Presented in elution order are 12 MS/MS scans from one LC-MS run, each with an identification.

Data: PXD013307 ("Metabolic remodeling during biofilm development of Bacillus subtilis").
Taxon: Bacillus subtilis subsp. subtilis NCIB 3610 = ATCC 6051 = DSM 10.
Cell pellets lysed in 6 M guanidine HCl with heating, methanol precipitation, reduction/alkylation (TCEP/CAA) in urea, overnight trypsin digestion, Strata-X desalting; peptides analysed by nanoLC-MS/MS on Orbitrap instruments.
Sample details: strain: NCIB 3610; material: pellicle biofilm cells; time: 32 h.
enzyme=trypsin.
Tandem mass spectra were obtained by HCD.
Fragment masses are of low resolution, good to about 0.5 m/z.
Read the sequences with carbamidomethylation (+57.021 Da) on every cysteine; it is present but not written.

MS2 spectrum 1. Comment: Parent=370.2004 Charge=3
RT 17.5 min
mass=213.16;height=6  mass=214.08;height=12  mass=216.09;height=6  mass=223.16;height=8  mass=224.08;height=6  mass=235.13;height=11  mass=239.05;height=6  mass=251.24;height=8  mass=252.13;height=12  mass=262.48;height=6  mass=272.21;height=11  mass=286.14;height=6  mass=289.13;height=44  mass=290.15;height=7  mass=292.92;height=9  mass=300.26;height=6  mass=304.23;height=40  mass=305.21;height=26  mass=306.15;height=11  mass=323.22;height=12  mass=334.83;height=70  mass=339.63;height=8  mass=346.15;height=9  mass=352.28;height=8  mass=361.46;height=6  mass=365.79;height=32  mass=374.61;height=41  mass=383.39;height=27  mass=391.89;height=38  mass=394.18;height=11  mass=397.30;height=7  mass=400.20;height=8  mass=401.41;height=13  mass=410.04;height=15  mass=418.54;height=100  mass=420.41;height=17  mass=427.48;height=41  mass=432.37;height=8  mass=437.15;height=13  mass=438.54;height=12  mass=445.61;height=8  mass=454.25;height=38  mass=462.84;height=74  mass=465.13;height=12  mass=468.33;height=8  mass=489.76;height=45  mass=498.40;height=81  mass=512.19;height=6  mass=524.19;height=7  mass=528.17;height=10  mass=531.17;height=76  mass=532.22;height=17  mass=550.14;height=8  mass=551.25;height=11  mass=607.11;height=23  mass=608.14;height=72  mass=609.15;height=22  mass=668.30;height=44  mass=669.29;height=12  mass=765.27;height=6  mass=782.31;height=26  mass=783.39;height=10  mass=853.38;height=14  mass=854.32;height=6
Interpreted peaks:
289.13	y2 +NR
531.17	y4 +IE
668.30	y5 +H
334.83	y5++
782.31	y6 +N
391.89	y6++
853.38	y7 +A
427.48	y7++
462.84	y8++ +A
498.40	y9++ +A
346.15	b7++
400.20	y3-H2O
532.22	y4 isotope
669.29	y5 isotope
783.39	y6 isotope
854.32	y7 isotope
Ranking:
1) IAAANHIENR (confidence 99%)
Molecular formula: C46H77N17O15; Theoretical neutral mass: 1107.5785 Da; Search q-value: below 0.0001

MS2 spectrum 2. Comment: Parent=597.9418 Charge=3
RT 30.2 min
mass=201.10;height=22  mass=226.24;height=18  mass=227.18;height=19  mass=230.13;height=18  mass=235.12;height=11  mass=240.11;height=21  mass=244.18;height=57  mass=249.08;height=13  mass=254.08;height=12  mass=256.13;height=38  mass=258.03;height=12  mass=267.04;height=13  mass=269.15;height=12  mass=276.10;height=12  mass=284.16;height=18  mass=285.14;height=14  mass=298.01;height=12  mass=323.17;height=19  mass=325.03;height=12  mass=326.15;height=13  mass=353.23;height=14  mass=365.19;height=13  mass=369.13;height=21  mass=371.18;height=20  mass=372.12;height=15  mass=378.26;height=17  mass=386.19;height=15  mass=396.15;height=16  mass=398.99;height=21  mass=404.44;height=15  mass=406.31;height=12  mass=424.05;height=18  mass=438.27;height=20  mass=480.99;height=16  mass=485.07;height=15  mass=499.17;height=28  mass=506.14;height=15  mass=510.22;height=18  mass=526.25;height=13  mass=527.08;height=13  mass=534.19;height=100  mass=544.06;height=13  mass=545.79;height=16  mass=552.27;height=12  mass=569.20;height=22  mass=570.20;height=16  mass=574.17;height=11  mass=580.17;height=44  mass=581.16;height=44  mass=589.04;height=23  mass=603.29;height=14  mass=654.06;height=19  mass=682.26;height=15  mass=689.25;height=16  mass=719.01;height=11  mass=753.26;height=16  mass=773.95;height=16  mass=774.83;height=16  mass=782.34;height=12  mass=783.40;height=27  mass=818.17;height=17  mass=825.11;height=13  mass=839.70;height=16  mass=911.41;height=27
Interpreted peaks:
506.14	y4
719.01	y12++
783.40	y13++ +E
227.18	b2 +LI
753.26	b6
580.17	b10++
773.95	b13++ +QEM
Ranking:
1) LIEEHMCSSAQEMVK (confidence 99%)
Molecular formula: C73H122N20O26S3; Theoretical neutral mass: 1790.8001 Da; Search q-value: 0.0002

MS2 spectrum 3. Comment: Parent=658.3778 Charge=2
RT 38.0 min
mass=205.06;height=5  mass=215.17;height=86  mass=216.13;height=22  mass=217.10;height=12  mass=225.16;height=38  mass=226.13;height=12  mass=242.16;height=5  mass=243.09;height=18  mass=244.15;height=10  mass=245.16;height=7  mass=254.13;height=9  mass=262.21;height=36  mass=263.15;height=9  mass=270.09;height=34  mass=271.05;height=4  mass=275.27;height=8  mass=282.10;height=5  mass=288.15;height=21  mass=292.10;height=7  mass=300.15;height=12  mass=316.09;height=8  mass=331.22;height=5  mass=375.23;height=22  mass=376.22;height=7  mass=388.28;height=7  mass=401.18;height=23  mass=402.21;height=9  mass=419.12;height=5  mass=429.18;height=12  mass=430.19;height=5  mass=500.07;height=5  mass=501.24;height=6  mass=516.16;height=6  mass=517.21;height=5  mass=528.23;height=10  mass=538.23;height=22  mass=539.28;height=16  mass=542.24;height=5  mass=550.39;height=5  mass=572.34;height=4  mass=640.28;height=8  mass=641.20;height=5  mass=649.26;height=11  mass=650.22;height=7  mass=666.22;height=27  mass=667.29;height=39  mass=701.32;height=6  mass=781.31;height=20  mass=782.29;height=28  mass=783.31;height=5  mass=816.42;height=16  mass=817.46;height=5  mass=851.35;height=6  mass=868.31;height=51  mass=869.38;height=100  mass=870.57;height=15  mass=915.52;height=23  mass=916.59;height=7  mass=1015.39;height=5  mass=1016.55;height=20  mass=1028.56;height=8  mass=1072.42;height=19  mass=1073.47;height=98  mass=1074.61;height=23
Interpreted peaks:
275.27	y2 +KK
388.28	y3 +L
501.24	y4 +L
572.34	y5 +A
701.32	y6 +E
816.42	y7 +D
915.52	y8 +V
1028.56	y9 +L
550.39	y10++ +A
288.15	b3 +DTA
401.18	b4 +L
500.07	b5 +V
270.09	b3-H2O
649.26	precursor-H2O++
817.46	y7 isotope
916.59	y8 isotope
Ranking:
1) DTALVDEALLKK (confidence 90%)
Molecular formula: C58H102N14O20; Theoretical neutral mass: 1314.7395 Da; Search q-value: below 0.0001

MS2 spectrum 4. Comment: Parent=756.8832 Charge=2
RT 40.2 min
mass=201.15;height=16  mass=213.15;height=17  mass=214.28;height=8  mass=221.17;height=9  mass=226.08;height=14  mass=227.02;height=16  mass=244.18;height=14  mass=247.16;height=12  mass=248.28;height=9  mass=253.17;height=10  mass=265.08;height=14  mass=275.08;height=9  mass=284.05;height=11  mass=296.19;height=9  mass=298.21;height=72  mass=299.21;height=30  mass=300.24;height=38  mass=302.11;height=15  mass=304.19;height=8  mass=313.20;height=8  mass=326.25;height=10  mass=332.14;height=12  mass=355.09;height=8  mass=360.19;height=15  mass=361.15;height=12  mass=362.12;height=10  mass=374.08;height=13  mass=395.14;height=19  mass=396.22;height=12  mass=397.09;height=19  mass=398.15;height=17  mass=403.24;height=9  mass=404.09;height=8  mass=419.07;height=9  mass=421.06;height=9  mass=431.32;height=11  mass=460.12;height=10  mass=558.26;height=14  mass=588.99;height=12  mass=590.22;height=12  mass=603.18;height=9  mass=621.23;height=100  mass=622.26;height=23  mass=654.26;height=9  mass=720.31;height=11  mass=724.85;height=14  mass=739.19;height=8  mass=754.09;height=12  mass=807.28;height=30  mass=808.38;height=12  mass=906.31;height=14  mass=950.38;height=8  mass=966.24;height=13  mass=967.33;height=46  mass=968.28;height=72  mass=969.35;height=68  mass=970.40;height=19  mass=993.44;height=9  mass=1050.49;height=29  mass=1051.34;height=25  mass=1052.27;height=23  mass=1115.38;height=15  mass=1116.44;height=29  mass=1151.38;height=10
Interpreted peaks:
395.14	y3 +FTK
621.23	y5 +PE
720.31	y6 +V
807.28	y7 +S
906.31	y8 +V
993.44	y9 +S
1050.49	y10 +G
300.24	b3 +VAE
603.18	y5-H2O
622.26	y5 isotope
808.38	y7 isotope
1051.34	y10 isotope
Ranking:
1) VAEYGSVSVPEFTK (confidence 99%)
Molecular formula: C69H105N15O23; Theoretical neutral mass: 1511.7508 Da; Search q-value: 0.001

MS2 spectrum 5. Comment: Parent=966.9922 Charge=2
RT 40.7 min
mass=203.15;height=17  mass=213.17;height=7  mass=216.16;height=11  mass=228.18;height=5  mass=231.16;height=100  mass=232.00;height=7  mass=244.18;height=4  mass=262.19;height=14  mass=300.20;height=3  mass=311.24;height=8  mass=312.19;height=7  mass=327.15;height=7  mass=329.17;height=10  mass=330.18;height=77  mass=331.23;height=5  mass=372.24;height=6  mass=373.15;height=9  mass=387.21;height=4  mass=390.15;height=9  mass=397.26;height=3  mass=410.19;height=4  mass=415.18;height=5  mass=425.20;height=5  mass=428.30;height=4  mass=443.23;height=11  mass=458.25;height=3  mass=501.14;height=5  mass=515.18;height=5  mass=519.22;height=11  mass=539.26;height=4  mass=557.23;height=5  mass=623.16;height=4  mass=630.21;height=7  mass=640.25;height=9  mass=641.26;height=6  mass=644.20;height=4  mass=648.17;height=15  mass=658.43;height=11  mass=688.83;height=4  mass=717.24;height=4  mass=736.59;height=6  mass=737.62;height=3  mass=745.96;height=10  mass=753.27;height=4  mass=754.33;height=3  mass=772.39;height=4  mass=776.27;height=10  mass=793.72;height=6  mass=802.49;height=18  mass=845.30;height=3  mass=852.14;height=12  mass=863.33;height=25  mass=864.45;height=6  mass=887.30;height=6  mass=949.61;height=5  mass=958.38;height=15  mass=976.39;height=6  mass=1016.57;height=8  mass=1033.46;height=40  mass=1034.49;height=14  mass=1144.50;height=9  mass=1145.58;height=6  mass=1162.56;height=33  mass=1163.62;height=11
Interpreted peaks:
262.19	y2 +DK
390.15	y3 +Q
519.22	y4 +E
648.17	y5 +E
776.27	y6 +K
863.33	y7 +S
976.39	y8 +L
1033.46	y9 +G
1162.56	y10 +E
688.83	y12++ +TL
745.96	y13++ +N
802.49	y14++ +L
852.14	y15++ +V
231.16	b2 +TE
330.18	b3 +V
443.23	b4 +L
557.23	b5 +N
658.43	b6 +T
244.18	y2-H2O
372.24	y3-H2O
373.15	y3-NH3
501.14	y4-H2O
845.30	y7-H2O
1016.57	y9-NH3
1144.50	y10-H2O
213.17	b2-H2O
425.20	b4-H2O
539.26	b5-H2O
640.25	b6-H2O
203.15	a2
415.18	a4
864.45	y7 isotope
1034.49	y9 isotope
1163.62	y10 isotope
Ranking:
1) TEVLNTLEGLSKEEQDK (confidence 99%)
Molecular formula: C81H137N21O33; Theoretical neutral mass: 1931.9688 Da; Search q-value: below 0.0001

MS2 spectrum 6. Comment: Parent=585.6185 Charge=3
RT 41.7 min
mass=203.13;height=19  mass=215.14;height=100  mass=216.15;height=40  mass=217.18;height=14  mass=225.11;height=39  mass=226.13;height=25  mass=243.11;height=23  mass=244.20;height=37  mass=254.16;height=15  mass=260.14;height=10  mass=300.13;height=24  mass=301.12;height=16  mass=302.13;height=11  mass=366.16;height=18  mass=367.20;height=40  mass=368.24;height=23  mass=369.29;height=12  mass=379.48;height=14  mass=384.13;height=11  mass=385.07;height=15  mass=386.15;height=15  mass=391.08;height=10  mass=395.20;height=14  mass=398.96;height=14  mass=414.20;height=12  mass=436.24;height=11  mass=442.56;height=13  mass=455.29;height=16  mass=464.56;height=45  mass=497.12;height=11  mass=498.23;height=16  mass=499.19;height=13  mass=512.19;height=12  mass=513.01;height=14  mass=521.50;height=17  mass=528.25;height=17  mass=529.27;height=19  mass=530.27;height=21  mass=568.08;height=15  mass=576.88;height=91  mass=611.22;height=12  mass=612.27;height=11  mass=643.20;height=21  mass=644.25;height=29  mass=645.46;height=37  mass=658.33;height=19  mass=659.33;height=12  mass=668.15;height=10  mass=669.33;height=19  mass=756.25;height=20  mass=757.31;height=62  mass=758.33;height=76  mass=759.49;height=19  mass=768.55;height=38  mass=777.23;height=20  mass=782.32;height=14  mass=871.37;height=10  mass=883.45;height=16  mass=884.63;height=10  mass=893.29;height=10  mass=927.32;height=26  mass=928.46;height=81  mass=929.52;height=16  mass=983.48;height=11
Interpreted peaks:
512.19	y4
883.45	y7 +SHF
442.56	y7++
669.33	y11++
777.23	y13++ +QS
203.13	b1 +(ac)-C
643.20	b5-NH3
756.25	b6-NH3
884.63	y7 isotope
Ranking:
1) (ac)-CQSNQIVSHFLSHR (confidence 90%)
Molecular formula: C74H115N25O23S; Theoretical neutral mass: 1753.8318 Da; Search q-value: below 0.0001

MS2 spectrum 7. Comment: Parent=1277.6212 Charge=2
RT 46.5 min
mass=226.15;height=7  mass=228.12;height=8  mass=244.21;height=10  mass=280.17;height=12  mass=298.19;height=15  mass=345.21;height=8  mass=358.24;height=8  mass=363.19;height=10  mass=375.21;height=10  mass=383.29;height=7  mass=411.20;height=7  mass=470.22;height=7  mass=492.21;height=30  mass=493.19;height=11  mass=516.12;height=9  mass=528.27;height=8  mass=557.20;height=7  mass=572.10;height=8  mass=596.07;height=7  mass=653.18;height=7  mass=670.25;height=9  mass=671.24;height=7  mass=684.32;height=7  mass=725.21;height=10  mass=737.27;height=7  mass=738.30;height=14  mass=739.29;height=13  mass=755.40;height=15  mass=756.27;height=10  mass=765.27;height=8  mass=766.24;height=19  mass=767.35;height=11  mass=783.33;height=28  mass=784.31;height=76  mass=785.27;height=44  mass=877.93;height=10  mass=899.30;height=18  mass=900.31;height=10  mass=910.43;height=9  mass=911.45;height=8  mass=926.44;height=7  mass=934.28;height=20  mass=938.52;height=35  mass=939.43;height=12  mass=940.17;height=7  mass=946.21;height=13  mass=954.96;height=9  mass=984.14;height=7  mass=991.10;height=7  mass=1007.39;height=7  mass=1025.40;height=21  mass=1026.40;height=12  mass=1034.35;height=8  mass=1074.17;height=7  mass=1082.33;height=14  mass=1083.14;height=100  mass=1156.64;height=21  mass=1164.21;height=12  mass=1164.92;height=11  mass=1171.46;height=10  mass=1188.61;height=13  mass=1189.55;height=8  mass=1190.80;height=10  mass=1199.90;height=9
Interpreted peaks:
492.21	y4
784.31	y6 +YE
899.30	y7 +D
684.32	y11++
765.27	y12++ +Y
244.21	b3 +VGS
938.52	b9
1188.61	b11 +SY
226.15	b3-H2O
470.22	b5-H2O
557.20	b6-H2O
670.25	b7-H2O
783.33	b8-H2O
1007.39	b10-H2O
363.19	a4
910.43	a9
1190.80	b21++ or y20-H2O++
493.19	y4 isotope
785.27	y6 isotope
900.31	y7 isotope
939.43	b9 isotope
1189.55	b11 isotope
Ranking:
1) VGSFPSILHSYKPLEDYEGMER (confidence 99%)
Molecular formula: C115H172N28O36S; Theoretical neutral mass: 2553.2210 Da; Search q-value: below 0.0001

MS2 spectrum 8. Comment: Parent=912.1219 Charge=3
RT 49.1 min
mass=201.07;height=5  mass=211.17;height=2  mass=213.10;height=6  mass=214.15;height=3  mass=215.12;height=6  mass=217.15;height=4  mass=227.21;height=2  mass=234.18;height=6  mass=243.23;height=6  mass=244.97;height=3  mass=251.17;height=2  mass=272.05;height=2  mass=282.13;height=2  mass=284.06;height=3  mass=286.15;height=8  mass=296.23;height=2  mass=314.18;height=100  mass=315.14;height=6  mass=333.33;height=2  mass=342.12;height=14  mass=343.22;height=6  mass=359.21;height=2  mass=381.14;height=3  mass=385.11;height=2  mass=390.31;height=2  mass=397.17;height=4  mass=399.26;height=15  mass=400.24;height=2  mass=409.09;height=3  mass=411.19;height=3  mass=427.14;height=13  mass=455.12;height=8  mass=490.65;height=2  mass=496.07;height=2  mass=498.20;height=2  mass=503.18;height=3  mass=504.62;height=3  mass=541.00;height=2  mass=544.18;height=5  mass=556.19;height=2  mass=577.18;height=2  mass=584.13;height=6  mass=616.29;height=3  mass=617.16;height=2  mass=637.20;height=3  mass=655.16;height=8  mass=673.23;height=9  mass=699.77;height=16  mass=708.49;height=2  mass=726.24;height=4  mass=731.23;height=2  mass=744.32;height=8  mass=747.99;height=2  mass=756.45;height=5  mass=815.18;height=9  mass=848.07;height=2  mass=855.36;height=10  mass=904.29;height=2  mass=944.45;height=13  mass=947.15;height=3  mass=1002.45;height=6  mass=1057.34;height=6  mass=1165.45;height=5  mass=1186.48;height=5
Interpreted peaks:
333.33	y3 +ASR
390.31	y4 +G
503.18	y5 +L
616.29	y6 +I
673.23	y13++
359.21	b3 +LMN
342.12	b3-NH3
217.15	a2
Ranking:
1) LMNIEKDDAIM(ox)VGDNLNTDILGASR (confidence 90%)
Molecular formula: C113H192N32O42S2; Theoretical neutral mass: 2733.3313 Da; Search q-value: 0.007

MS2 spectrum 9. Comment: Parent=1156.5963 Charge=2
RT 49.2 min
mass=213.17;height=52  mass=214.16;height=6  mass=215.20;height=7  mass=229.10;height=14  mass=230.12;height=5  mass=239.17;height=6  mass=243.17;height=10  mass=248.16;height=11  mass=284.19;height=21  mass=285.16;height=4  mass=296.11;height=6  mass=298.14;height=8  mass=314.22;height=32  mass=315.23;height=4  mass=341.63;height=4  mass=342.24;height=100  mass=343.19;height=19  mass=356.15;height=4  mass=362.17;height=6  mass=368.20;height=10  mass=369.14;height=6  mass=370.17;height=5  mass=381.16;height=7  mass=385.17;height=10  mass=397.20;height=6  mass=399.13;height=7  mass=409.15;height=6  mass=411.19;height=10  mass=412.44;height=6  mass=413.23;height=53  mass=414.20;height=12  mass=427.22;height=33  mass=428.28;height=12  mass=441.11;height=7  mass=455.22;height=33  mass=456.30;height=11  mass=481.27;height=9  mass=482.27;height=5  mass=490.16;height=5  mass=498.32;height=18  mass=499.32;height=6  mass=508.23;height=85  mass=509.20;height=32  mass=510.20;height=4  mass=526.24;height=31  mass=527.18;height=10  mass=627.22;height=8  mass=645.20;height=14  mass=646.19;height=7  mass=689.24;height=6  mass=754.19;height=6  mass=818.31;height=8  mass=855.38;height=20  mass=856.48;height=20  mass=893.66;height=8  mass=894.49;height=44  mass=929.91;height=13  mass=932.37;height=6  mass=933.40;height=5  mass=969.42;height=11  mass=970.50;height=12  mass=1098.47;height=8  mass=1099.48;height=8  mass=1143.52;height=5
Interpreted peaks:
248.16	y2 +TK
411.19	y3 +Y
508.23	y4 +P
645.20	y5 +H
855.38	y7 +PL
969.42	y8 +N
1098.47	y9 +E
929.91	y16++
213.17	b2 +LV
342.24	b3 +E
455.22	b4 +L
526.24	b5 +A
490.16	y4-H2O
627.22	y5-H2O
314.22	a3
427.22	a4
498.32	a5
456.30	b4 isotope
509.20	y4 isotope
527.18	b5 isotope
646.19	y5 isotope
Ranking:
1) LVELAPADELYENPLHPYTK (confidence 99%)
Molecular formula: C107H162N24O33; Theoretical neutral mass: 2311.1736 Da; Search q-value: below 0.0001

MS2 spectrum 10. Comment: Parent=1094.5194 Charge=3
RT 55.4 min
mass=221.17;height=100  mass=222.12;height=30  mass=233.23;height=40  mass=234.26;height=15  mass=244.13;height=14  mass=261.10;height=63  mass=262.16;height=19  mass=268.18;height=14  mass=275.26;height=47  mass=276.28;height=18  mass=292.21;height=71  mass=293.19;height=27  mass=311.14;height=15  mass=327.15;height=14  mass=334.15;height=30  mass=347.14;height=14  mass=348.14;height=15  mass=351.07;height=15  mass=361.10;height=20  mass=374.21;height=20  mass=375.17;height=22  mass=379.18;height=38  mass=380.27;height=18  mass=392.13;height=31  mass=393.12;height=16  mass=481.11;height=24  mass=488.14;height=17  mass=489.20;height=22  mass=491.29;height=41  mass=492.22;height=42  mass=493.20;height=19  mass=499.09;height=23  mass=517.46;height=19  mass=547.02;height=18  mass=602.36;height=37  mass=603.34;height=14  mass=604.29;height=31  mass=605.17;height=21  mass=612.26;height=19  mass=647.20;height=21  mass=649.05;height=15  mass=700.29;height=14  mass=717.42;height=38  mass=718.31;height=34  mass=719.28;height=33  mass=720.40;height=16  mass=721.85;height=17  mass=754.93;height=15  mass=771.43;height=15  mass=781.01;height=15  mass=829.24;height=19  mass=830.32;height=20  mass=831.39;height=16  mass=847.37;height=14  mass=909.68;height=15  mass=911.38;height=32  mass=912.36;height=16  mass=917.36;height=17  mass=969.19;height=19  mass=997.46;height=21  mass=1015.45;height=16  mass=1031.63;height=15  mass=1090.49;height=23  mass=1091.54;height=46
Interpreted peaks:
261.10	y2 +NK
375.17	y3 +N
718.31	y6 +TNQ
917.36	y8 +AQ
347.14	b3 +MNT
647.20	b5 +YH
1091.54	b9
1090.49	b19++
244.13	y2-NH3
700.29	y6-H2O
781.01	b14-H2O++
Ranking:
1) MNTYHPFSLTTPSTLMIQDWAQTNQNNK (confidence 90%)
Molecular formula: C143H217N39O46S2; Theoretical neutral mass: 3280.5281 Da; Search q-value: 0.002

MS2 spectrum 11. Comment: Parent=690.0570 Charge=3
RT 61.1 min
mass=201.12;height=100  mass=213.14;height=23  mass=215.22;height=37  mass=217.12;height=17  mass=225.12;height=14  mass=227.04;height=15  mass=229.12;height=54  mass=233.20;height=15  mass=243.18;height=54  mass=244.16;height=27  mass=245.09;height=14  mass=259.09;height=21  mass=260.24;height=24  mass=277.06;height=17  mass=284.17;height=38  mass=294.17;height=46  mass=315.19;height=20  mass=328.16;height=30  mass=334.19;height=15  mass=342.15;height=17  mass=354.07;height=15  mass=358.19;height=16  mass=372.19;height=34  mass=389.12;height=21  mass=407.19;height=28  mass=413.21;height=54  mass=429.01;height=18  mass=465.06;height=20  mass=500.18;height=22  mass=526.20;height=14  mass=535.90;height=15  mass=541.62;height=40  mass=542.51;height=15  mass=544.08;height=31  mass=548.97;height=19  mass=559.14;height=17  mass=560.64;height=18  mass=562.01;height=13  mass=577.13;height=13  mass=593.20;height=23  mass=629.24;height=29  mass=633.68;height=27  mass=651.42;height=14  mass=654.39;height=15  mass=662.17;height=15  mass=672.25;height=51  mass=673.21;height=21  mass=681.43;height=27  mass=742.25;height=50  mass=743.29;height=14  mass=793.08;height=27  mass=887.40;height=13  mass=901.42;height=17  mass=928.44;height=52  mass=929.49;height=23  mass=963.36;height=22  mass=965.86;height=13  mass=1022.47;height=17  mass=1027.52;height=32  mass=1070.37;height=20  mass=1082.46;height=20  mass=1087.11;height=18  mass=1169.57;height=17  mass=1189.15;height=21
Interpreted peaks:
500.18	y5
742.25	y7 +LE
1027.52	b9
227.04	y2-NH3
372.19	b6++ or y7++
629.24	y6 or b5
928.44	y9 or b8
743.29	y7 isotope
Ranking:
1) LREVMIEGVLSVLEGQAPK (confidence 90%)
Molecular formula: C91H158N24O28S; Theoretical neutral mass: 2067.1398 Da; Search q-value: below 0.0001

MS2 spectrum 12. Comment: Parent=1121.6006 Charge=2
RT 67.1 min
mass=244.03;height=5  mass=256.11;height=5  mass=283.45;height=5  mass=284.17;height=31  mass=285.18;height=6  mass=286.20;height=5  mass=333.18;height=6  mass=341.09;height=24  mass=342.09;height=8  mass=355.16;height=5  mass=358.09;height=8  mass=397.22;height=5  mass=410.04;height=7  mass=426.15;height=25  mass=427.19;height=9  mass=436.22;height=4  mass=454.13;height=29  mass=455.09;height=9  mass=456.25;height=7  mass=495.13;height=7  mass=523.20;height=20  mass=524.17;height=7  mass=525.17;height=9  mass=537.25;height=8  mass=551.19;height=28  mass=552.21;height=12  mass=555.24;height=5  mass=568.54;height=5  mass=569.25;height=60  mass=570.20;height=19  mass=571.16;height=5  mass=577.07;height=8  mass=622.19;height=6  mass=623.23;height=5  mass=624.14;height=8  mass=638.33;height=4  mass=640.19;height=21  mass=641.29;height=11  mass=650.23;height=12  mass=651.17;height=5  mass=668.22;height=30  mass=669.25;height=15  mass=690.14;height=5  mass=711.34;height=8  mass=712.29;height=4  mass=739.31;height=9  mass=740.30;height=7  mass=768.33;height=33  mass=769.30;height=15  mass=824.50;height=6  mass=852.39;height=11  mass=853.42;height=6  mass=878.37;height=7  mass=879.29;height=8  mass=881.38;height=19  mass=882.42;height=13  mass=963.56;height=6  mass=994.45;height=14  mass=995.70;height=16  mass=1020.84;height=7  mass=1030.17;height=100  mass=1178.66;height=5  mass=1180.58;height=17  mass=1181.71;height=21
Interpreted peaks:
333.18	y3 +SAR
537.25	y5 +GF
624.14	y6 +S
711.34	y7 +S
768.33	y8 +G
881.38	y9 +L
994.45	y10 +L
1180.58	y11 +W
525.17	b6
638.33	b7 +I
852.39	b9 +DV
824.50	a9
712.29	y7 isotope
769.30	y8 isotope
853.42	b9 isotope
882.42	y9 isotope
Ranking:
1) AIPGEGIDVPIWLLGSSGFSAR (confidence 90%)
Molecular formula: C103H160N26O30; Theoretical neutral mass: 2241.1794 Da; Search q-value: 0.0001